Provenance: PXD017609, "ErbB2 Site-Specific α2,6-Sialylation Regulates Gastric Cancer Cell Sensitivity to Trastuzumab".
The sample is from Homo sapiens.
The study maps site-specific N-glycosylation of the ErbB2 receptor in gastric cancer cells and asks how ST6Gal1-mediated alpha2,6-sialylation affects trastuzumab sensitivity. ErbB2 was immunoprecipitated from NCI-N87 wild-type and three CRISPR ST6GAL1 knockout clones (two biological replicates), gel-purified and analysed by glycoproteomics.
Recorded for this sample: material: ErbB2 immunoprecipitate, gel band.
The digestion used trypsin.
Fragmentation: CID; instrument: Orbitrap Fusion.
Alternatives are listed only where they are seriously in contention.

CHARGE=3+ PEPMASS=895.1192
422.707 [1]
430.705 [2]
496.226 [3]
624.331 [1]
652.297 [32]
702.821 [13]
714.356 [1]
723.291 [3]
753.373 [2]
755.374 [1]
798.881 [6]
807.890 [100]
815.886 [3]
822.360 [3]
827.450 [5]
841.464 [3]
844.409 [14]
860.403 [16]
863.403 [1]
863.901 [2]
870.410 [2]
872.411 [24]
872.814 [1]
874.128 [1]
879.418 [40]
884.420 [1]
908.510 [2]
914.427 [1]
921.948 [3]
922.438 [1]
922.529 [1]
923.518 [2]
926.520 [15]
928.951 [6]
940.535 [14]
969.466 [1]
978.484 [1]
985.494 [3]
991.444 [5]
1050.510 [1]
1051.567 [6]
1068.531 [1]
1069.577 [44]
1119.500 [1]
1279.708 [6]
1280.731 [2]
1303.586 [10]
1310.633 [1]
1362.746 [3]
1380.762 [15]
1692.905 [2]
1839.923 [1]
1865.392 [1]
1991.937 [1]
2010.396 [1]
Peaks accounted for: 422.71 [y7(2+)]; 496.23 [y8(2+)]; 652.30 [y12(2+)]; 702.82 [y13(2+)]; 798.88 [y15-H2O(2+)]; 807.89 [y15(2+)]; 827.45 [b7]; 844.41 [y7]; 870.41 [y16-H2O(2+)]; 879.42 [y16(2+)]; 908.51 [b8-H2O]; 926.52 [b8]; 928.95 [y17(2+)]; 985.49 [y18(2+)]; 991.44 [y8]; 1051.57 [b9-H2O]; 1069.58 [b9]; 1119.50 [y10]; 1279.71 [b11]; 1303.59 [y12]; 1362.75 [b12-H2O]; 1380.76 [b12]; 1692.91 [b16]
Likeliest peptide: LLQETELVE[+14.0157]PLTPSGAM[+15.9949]PNQAQMR
Probability: 0.30
Other possibilities: LLQETELVE[+14.0157]PLTPSGAMPNQAQM[+15.9949]R (prob. 0.05); another sequence or form (prob. 0.65)
Positional isomers that this scan does not fully resolve.
Observed mass: 2682.336 Da